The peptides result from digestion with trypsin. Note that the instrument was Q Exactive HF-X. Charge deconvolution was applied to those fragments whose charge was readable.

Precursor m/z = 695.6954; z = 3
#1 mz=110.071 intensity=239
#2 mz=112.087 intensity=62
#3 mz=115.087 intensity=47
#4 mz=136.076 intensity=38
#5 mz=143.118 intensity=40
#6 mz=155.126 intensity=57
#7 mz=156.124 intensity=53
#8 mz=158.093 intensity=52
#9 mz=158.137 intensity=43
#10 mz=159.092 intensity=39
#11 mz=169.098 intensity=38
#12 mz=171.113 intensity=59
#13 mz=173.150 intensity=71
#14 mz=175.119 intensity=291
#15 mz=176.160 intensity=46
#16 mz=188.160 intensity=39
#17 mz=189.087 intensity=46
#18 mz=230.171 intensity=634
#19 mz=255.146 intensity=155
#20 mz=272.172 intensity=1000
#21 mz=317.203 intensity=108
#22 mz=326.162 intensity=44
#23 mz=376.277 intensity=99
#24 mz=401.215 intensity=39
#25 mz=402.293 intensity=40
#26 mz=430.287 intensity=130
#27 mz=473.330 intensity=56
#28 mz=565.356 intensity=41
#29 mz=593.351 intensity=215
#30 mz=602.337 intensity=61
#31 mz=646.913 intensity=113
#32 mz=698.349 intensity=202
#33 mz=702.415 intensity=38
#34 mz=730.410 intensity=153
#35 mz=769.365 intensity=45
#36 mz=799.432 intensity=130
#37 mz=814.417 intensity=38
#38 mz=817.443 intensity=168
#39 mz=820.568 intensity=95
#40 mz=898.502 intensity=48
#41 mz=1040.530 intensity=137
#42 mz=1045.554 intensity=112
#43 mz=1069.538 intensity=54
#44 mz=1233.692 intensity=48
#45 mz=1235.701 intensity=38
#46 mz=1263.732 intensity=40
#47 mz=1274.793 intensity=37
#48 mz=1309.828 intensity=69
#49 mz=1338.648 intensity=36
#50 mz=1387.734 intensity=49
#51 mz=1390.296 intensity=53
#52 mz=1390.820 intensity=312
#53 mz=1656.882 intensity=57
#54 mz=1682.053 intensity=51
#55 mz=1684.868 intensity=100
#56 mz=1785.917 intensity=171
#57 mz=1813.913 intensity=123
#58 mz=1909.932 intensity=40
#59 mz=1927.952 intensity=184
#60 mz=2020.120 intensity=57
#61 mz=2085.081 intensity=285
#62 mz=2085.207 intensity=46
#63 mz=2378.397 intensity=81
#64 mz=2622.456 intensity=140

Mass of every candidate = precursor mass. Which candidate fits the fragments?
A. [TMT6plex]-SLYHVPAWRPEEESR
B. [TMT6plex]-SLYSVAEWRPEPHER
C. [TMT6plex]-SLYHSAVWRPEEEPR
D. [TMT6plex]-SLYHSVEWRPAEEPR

Selected: D, [TMT6plex]-SLYHSVEWRPAEEPR.

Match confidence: 0.99
Fragment assignments:
- immonium H, 110.071
- immonium R-NH3, 112.087
- immonium Y, 136.076
- y1-NH3, 158.093
- immonium W, 159.092
- int PA, 169.098
- y1, 175.119
- whole tag, 230.171
- y2-NH3, 255.146
- y2, 272.172
- b1, 317.203
- y3, 401.215
- a2, 402.293
- b2, 430.287
- a3, 565.356
- b3, 593.351
- y6, 698.349
- a4, 702.415
- b4, 730.410
- b5-H2O, 799.432
- b5, 817.443
- b6-H2O, 898.502
- y8, 1040.530
- b7, 1045.554
- y11-NH3, 1338.648
- b9, 1387.734
- a12, 1656.882
- b12, 1684.868
- a13, 1785.917
- b13, 1813.913
- prec, 2085.081